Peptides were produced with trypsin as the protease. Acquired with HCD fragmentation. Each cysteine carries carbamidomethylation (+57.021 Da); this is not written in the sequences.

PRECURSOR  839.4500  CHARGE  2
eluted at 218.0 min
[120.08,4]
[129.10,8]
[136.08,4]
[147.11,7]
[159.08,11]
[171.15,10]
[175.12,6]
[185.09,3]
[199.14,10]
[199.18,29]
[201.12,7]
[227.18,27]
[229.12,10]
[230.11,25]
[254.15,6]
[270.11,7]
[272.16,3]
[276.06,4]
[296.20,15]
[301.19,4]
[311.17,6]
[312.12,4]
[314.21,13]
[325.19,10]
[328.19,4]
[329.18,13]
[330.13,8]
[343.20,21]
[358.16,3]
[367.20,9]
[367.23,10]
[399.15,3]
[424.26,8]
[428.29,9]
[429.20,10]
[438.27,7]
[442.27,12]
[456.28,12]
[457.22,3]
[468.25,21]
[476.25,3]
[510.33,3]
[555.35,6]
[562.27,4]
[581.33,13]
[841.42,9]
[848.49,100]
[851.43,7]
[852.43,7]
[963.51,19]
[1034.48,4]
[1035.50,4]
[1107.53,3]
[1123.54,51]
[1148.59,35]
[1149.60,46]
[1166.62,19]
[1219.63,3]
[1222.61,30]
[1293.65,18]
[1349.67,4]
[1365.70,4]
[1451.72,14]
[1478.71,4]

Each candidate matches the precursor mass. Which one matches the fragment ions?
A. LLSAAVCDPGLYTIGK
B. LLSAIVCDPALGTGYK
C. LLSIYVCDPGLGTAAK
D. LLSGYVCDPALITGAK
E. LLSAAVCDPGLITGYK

Answer: E

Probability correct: 99%
Assignments: y8 (848.49); y10 (1123.54); y11 (1222.61); a2 (199.18); b2 (227.18); int(SAA) (230.11); int(LSAA) (343.20); y4 (468.25); y9 (963.51); y12 (1293.65); b3-H2O (296.20); y14 (1451.72); int(SAAV) (329.18); y5 (581.33); b3 (314.21); b5 (456.28); int(SA) (159.08); b4-H2O (367.23); y3 (367.20); a5 (428.29); y1-H2O (129.10); y1 (147.11); int(DPG) (270.11); b5-H2O (438.27); int(LS) (201.12); int(LSA-H2O) (254.15); b6 (555.35); imm Y (136.08); int(CD) (276.06); y10^2+ (562.27); int(LSA) (272.16)